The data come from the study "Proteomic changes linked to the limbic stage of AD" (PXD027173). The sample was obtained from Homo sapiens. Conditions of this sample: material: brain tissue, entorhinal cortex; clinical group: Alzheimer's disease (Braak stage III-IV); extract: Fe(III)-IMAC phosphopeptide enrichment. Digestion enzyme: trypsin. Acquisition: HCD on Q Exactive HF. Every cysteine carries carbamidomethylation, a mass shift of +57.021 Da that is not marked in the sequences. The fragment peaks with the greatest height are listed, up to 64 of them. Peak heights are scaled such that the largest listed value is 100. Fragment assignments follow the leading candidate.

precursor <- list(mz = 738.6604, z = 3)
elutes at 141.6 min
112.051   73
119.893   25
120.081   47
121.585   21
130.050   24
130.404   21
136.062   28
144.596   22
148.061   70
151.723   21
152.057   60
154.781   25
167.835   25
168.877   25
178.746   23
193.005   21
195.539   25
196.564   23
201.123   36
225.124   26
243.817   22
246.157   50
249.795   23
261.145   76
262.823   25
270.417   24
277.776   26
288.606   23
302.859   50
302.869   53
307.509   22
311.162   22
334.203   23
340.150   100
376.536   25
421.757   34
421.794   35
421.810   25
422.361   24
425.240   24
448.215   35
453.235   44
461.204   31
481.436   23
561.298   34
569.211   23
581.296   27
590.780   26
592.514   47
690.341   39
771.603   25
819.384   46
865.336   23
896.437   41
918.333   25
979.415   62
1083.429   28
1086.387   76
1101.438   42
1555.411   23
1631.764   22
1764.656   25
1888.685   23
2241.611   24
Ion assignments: 246.157: y2, 448.215: y4, 561.298: y5, 690.341: y6, 819.384: y7, 979.415: y8, 225.124: b2-H3PO4, 340.150: b3-H3PO4, 453.235: b4-H3PO4, 581.296: b5-H3PO4, 896.437: b8-H3PO4
Rank 1: [Acetyl]-S[Phospho]LDIQSLDIQCEELSDAR (0.99)
Molecular formula: C87H145N24O39PS | Share of listed intensity explained: 23% | Organism: Homo sapiens | Measured neutral mass: 2212.959 Da | Stretches of unproven order: S1-Q10, S15-D16, A17-R18